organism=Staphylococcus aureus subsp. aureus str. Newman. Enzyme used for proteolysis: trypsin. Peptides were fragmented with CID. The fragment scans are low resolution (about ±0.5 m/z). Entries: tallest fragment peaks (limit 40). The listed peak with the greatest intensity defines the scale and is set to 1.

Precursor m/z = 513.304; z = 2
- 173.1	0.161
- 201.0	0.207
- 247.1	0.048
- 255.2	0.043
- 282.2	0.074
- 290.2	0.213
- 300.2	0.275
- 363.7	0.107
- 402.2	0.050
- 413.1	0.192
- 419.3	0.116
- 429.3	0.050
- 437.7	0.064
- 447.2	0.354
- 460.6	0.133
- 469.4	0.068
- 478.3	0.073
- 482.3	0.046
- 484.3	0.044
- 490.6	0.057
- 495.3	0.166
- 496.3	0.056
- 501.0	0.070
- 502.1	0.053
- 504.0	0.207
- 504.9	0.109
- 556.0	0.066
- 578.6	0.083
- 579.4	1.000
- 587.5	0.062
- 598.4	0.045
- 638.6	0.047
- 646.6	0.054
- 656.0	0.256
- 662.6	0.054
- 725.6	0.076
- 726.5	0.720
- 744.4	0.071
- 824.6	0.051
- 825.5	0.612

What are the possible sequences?
1. SLVFR[+10.0083]LDR[+10.0083] 0.95

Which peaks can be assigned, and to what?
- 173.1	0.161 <a2>
- 201.0	0.207 <b2>
- 247.1	0.048 <?>
- 255.2	0.043 <?>
- 282.2	0.074 <?>
- 290.2	0.213 <y4++>
- 300.2	0.275 <y2 or b3>
- 363.7	0.107 <y5++ or b6++>
- 402.2	0.050 <?>
- 413.1	0.192 <y3 or y6++>
- 419.3	0.116 <a4>
- 429.3	0.050 <b4-H2O>
- 437.7	0.064 <?>
- 447.2	0.354 <b4>
- 460.6	0.133 <?>
- 469.4	0.068 <?>
- 478.3	0.073 <?>
- 482.3	0.046 <?>
- 484.3	0.044 <?>
- 490.6	0.057 <?>
- 495.3	0.166 <?>
- 496.3	0.056 <?>
- 501.0	0.070 <?>
- 502.1	0.053 <?>
- 504.0	0.207 <?>
- 504.9	0.109 <?>
- 556.0	0.066 <?>
- 578.6	0.083 <?>
- 579.4	1.000 <y4>
- 587.5	0.062 <?>
- 598.4	0.045 <?>
- 638.6	0.047 <?>
- 646.6	0.054 <?>
- 656.0	0.256 <?>
- 662.6	0.054 <?>
- 725.6	0.076 <?>
- 726.5	0.720 <y5>
- 744.4	0.071 <?>
- 824.6	0.051 <?>
- 825.5	0.612 <y6>

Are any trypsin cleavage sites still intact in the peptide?
None were missed.

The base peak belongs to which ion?
The peak at m/z 579.4 comes from y4, that is, the last 4 residues (RLDR), charge 1+.

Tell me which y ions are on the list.
y4, y5 and y6.

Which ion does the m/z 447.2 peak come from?
It is b4 at m/z 447.2: the first 4 residues (SLVF), charge 1+.